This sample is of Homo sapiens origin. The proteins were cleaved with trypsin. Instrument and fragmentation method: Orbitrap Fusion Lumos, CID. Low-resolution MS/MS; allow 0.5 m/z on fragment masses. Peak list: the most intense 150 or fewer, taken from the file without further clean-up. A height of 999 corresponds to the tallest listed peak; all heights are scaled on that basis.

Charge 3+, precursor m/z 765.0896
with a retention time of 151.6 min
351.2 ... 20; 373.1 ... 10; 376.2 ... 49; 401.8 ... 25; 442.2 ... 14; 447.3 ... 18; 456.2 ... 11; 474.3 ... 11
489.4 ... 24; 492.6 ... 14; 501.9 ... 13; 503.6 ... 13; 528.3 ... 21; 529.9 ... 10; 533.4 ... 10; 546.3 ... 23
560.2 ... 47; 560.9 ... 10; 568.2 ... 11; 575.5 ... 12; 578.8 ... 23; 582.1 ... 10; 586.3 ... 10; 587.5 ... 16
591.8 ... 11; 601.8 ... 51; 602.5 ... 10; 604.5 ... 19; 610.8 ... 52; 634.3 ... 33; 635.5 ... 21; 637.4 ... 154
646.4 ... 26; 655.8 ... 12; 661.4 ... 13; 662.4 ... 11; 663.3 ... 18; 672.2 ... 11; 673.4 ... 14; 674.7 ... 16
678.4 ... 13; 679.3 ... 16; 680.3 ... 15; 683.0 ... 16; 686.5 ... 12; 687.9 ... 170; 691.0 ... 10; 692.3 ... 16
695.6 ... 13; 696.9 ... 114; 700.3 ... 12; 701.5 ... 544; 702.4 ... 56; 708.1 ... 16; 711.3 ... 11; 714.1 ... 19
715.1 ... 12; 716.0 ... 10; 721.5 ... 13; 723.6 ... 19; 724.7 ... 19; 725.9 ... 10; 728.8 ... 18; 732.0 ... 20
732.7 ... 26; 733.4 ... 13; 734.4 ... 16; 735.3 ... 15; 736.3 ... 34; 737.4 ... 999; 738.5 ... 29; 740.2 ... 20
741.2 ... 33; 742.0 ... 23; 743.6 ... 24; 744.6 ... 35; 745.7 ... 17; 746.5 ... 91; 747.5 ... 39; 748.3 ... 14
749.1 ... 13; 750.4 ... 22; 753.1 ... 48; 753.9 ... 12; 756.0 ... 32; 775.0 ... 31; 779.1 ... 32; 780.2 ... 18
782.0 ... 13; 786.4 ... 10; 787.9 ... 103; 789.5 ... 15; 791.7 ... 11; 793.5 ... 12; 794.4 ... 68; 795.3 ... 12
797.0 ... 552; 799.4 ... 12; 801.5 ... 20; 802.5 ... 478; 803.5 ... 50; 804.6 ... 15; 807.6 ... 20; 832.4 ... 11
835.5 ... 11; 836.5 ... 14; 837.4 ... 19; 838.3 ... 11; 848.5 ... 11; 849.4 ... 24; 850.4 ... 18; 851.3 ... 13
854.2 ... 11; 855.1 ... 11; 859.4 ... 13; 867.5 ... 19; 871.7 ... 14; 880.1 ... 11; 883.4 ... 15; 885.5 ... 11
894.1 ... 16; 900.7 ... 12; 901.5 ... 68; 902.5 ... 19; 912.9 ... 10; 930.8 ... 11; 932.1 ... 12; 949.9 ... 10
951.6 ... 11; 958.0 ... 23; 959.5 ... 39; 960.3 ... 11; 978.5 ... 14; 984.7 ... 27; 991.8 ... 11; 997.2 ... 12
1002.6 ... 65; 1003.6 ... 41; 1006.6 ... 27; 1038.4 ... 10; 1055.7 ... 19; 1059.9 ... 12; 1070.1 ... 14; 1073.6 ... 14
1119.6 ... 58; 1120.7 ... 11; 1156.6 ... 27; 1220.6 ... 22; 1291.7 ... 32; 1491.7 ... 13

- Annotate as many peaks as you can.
  b12-H2O(2+) 737.4; b13(2+) 797.0; y4 701.5; y5 802.5; b11-H2O(2+) 687.9; b10-H2O(2+) 637.4; b11(2+) 696.9; b13-H2O(2+) 787.9; b12(2+) 746.5; y6 901.5; b5 794.4; y7 1002.6; b8 1119.6; y4 iso1 702.4; b9(2+) 610.8; y5 iso1 803.5; y1 376.2; b8(2+) 560.2; y7 iso1 1003.6; b16(2+) 959.5; b4 634.3; b10 1291.7; y7-H2O 984.7; b7 1006.6; b10(2+) 646.4; y5(2+) 401.8; y2 489.4; b9 1220.6; y12(2+) 750.4; y8-H2O(2+) 528.3; y4(2+) 351.2; y6 iso1 902.5; b5 iso1 795.3; b8 iso1 1120.7

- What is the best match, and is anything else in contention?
  (tmt)-AYAVC(cam)PDITATVTPDLK(tmt) (99%)